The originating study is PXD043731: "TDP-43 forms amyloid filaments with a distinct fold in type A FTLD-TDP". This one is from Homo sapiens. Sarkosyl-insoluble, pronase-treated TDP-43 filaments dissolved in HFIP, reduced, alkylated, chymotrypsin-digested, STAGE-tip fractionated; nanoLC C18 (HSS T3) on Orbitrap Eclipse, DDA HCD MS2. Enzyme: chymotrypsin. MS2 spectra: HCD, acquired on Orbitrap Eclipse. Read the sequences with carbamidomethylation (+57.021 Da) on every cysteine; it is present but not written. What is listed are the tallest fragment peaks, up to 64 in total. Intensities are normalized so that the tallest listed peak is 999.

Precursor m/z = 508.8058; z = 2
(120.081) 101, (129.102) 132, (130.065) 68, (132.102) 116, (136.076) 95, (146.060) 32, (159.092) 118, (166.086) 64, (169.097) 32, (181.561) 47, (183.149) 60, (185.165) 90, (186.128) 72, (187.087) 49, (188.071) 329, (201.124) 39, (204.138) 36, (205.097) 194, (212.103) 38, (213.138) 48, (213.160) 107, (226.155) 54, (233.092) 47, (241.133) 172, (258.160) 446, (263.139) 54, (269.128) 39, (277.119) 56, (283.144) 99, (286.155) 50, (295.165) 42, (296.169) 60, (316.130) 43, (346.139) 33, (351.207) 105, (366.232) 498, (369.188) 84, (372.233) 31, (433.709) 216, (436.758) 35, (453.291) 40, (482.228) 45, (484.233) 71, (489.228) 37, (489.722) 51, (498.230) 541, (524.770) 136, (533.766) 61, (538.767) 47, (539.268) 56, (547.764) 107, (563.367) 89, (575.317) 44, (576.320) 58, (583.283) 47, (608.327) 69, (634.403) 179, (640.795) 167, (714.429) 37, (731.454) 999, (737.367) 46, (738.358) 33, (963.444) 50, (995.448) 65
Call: WVPAKRLF, high, 99%
PTMs: none
Formula: C51H77N13O9
Calculated monoisotopic mass: 1015.5967 Da
Intensity explained: 37%
Cleavages seen: 4 of 7
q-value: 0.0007
Source protein: Acyl-coenzyme A thioesterase 8 (ACOT8, O14734)
Ions assigned: 120.08 imm(F), 159.09 imm(W), 166.09 y1, 258.16 a2, 286.16 b2, 366.23 y6^2, 453.29 int(PAKR), 563.37 y4, 634.40 y5, 714.43 y6-NH3, 731.45 y6